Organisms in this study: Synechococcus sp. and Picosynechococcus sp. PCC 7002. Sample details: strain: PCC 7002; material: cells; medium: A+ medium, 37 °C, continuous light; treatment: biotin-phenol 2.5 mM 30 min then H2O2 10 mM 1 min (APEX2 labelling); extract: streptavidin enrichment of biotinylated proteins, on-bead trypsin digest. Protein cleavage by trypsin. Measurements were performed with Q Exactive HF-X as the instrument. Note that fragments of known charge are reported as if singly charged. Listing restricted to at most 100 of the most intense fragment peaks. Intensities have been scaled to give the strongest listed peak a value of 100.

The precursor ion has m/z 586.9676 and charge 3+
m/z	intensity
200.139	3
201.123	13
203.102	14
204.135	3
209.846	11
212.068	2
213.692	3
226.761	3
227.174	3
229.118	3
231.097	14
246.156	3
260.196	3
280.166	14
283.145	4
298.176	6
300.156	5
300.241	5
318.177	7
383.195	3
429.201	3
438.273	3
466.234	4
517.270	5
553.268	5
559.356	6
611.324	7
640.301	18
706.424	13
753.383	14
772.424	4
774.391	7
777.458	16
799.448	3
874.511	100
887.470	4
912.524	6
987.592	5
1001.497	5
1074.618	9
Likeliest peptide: EGLTVTEYIISSYGAR, fairly high, 90%
Modifications: none
Monoisotopic mass: 1757.8836 Da
Matched intensity: 14%
Bonds covered: 6 of 15
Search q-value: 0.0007
Measured neutral mass: 1757.881 Da
Residues whose order the peaks leave open: E1-L3, T4-I9, Y13-G14, A15-R16
Peak annotations: y(2) (246.156), b(3) (300.156), b(4)-18 (383.195), y(4) (466.234), y(5) (553.268), y(6) (640.301), y(7) (753.383)